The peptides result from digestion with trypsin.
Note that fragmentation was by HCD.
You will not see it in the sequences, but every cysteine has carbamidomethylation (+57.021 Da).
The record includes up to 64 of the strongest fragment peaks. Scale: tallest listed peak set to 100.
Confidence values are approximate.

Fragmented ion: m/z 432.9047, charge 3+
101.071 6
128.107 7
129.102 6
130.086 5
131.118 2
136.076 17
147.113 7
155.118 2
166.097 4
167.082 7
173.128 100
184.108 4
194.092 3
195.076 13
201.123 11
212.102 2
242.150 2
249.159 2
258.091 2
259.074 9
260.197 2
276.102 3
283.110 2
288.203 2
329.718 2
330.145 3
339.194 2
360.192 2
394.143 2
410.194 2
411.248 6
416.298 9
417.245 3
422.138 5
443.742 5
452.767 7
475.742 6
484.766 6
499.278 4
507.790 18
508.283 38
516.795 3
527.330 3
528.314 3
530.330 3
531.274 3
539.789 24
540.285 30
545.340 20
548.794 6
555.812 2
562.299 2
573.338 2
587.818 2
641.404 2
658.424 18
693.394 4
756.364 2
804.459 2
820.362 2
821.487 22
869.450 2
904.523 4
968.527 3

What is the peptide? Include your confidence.
SLQM[Oxidation]YLERLK
Posterior probability: 99%

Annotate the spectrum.
101.071: Imm-Q, 129.102: y1-H2O, 130.086: y1-NH3, 136.076: Imm-Y, 147.113: y1, 173.128: a2, 201.123: b2, 242.150: internal-LQ, 260.197: y2, 276.102: internal-QM[Oxidation], 329.718: y5^2, 411.248: y6^2, 416.298: y3, 452.767: y7-CH4SO^2, 484.766: y7^2, 516.795: y8-CH4SO^2, 527.330: y4-H2O, 528.314: y4-NH3, 539.789: y8-H2O^2, 540.285: y8-NH3^2, 545.340: y4, 548.794: y8^2, 562.299: internal-YLER, 641.404: y5-NH3, 658.424: y5, 804.459: y6-NH3, 821.487: y6, 904.523: y7-CH4SO, 968.527: y7

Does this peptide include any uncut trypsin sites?
Yes, 1; the enzyme did not cut after R8.

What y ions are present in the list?
y1, y2, y3, y4, y5, y6, y7 and y8.

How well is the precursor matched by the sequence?
Calculated m/z: 432.9042; error: +1.2 ppm.